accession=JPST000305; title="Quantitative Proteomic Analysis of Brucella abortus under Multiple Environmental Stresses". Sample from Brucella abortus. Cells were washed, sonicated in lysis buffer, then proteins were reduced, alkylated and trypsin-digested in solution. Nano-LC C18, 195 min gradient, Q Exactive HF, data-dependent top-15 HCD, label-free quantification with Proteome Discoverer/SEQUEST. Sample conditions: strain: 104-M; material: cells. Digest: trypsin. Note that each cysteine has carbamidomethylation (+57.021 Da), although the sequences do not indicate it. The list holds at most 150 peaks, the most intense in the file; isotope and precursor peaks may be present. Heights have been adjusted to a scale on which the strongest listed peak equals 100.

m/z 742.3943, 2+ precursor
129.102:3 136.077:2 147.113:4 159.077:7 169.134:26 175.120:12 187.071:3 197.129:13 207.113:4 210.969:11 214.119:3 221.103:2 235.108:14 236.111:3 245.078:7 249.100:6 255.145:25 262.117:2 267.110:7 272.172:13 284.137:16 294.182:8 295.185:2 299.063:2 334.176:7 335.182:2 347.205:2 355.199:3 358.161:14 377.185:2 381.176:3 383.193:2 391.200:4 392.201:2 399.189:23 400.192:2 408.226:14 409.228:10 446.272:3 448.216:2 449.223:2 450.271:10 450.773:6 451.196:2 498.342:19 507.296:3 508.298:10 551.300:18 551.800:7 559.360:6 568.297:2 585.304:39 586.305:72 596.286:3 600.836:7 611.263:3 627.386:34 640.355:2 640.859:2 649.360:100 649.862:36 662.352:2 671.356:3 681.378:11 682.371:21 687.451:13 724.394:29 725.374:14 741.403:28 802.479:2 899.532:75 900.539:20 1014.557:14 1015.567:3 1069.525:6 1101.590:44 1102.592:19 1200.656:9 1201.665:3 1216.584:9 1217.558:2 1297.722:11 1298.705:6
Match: GEPVSDPDKIVTAR (very high, 99%)
PTMs: none
Formula: C63H106N18O23
Error: +4.2 ppm
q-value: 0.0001
Protein's organism: Brucella abortus
Measured neutral mass: 1482.774 Da
Order taken from the database: G1-E2, T12-A13
Annotated peaks: 175.120: y1 +R | 347.205: y3 +TA | 446.272: y4 +V | 559.360: y5 +I | 687.451: y6 +K | 802.479: y7 +D | 899.532: y8 +P | 450.271: y8^2+ | 1014.557: y9 +D | 1101.590: y10 +S | 551.300: y10^2+ | 1200.656: y11 +V | 600.836: y11^2+ | 1297.722: y12 +P | 649.360: y12^2+ | 187.071: b2 +GE | 383.193: b4 +PV | 640.355: y12-H2O^2+ | 159.077: a2 | 355.199: a4 | 399.189: int(PVSD) | 611.263: int(PVSDPD) | 400.192: int(PVSD) isotope | 450.773: y8^2+ isotope | 551.800: y10^2+ isotope | 640.859: y12-H2O^2+ isotope | 649.862: y12^2+ isotope | 900.539: y8 isotope | 1015.567: y9 isotope | 1102.592: y10 isotope | 1201.665: y11 isotope